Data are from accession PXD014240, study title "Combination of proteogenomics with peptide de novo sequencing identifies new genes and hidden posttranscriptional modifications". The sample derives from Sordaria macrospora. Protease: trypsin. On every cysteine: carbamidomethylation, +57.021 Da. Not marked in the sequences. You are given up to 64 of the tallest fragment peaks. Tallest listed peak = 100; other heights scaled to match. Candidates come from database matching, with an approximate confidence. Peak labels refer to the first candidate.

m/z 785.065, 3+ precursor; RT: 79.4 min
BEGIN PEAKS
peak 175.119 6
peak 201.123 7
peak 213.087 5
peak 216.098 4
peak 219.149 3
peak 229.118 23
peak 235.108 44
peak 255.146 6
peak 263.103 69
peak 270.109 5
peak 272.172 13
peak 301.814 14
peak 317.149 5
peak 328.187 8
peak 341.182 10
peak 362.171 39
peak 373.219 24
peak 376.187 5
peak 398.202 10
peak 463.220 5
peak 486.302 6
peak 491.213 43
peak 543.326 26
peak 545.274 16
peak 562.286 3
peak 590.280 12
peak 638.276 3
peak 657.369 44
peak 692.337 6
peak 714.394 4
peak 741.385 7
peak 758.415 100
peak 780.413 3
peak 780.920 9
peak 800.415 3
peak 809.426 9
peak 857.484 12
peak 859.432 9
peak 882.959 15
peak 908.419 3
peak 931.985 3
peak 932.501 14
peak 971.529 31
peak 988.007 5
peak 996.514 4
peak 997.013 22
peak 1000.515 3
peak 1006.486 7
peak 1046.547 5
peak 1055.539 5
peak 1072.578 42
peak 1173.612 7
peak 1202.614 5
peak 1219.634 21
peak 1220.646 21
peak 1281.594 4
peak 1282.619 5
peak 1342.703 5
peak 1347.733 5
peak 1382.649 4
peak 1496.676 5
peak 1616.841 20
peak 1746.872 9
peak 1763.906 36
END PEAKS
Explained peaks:
175.119,y1 +R
272.172,y2 +P
373.219,y3 +T
486.302,y4 +I
543.326,y5 +G
657.369,y6 +N
758.415,y7 +T
857.484,y8 +V
971.529,y9 +N
1072.578,y10 +T
1219.634,y11 +F
1347.733,y12 +K
780.413,y14^2 +PD
1616.841,y15 +G
1763.906,y16 +F
931.985,y17^2 +V
996.514,y18^2 +E
263.103,b2 +DF
362.171,b3 +V
491.213,b4 +E
590.280,b5 +V
1382.649,b12
255.146,y2-17
741.385,y7-17
1055.539,y10-17
1202.614,y11-17
800.415,y15-17^2
1746.872,y16-17
988.007,y18-17^2
235.108,a2
463.220,a4
562.286,a5
201.123,int VT
213.087,int PD
216.098,int TN
229.118,int VE
270.109,int GPD
328.187,int VEV
341.182,int PDK
376.187,int FVE
398.202,int GPDK
1220.646,y11 iso1
Rank 1: DFVEVFGPDKFTNVTNGITPR
ID confidence: 99%
Runners-up: -
PTMs: none | Chemical formula: C107H161N27O33 | Monoisotopic mass: 2352.1750 Da | Intensity explained: 82% | Cleavages seen: 18 of 20 | From protein: Alpha-1,4 glucan phosphorylase (SMACR_09126, A0A8S8ZGG3) | Location: 520-540 | Measured neutral mass: 2352.173 Da | Residues whose order the peaks leave open: D1-F2, P8-D9